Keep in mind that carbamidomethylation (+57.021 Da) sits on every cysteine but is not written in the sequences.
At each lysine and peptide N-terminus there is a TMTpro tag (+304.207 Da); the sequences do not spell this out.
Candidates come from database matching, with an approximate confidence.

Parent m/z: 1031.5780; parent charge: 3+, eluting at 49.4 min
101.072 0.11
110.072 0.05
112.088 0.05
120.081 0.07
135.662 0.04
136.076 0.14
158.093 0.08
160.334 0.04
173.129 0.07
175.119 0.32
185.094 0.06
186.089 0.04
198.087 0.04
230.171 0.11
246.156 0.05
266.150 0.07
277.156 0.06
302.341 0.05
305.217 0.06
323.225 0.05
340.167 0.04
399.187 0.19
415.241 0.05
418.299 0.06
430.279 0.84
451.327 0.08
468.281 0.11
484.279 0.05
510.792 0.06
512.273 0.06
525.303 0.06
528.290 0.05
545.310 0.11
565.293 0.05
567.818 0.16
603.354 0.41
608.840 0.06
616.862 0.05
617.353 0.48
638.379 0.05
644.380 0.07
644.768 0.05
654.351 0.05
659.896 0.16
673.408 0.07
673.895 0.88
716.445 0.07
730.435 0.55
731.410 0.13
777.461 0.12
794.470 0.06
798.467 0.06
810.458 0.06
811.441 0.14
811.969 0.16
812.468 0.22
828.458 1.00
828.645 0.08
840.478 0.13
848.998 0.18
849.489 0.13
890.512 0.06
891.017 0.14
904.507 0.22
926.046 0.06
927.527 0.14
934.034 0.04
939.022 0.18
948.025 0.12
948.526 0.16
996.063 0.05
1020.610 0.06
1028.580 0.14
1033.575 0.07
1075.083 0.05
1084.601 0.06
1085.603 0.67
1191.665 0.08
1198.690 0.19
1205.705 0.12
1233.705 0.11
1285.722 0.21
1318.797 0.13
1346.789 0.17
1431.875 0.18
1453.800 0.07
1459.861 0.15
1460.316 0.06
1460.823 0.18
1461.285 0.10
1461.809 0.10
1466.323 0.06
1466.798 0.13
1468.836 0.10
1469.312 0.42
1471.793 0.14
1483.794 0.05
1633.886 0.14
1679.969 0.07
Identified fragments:
m/z 101.072: imm(Q)
m/z 112.088: imm(R-NH3)
m/z 136.076: imm(Y)
m/z 158.093: y1-NH3
m/z 175.119: y1
m/z 185.094: internal PS
m/z 186.089: internal GQ
m/z 246.156: y2
m/z 277.156: internal IY
m/z 305.217: cleaved tag
m/z 399.187: internal PSVD
m/z 430.279: y4
m/z 468.281: b1
m/z 510.792: b6++
m/z 512.273: internal PSVDL
m/z 525.303: b2
m/z 528.290: y5-NH3
m/z 545.310: y5
m/z 567.818: b7++
m/z 608.840: b8-NH3++
m/z 617.353: b8++
m/z 638.379: b3
m/z 644.380: y6
m/z 673.895: b9++
m/z 730.435: b10++
m/z 731.410: y7
m/z 777.461: b4-NH3
m/z 794.470: b4
m/z 810.458: y8-H2O
m/z 811.441: y8-NH3
m/z 811.969: b11++
m/z 812.468: b11++ iso1
m/z 828.458: y8
m/z 840.478: b12++
m/z 904.507: b13++
m/z 927.527: y9
m/z 939.022: b14-H2O++
m/z 948.025: b14++
m/z 948.526: b14++ iso1
m/z 996.063: b15-NH3++
m/z 1028.580: y10
m/z 1075.083: b17-NH3++
m/z 1085.603: y11
m/z 1198.690: y12
m/z 1205.705: a8
m/z 1233.705: b8
m/z 1285.722: y13
m/z 1346.789: b9
m/z 1431.875: a10
m/z 1453.800: y15-NH3
m/z 1459.861: b10
m/z 1633.886: y16
m/z 1679.969: b12
Potential peptides:
1. YGIRPENVIIYGQSIGTVPSVDLAAR (firm, 99%)
Modified residues: only the fixed ones | Formula: C133[13C]7H227N35[15N]2O41 | Calculated mass: 3091.6991 Da | Precursor error: +4.2 ppm | Intensity explained: 70% | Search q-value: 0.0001 | Protein match: Alpha/beta hydrolase domain-containing protein 17B (Abhd17b, Q7M759) | Taxon: Mus musculus | Precursor neutral mass: 3091.712 Da | Residues whose order the peaks leave open: P5-E6, L23-A24

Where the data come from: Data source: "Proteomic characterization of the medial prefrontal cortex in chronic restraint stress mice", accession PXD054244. The sample originates from Mus musculus. Proteins were proteolysed with trypsin. Recorded on Orbitrap Fusion Lumos.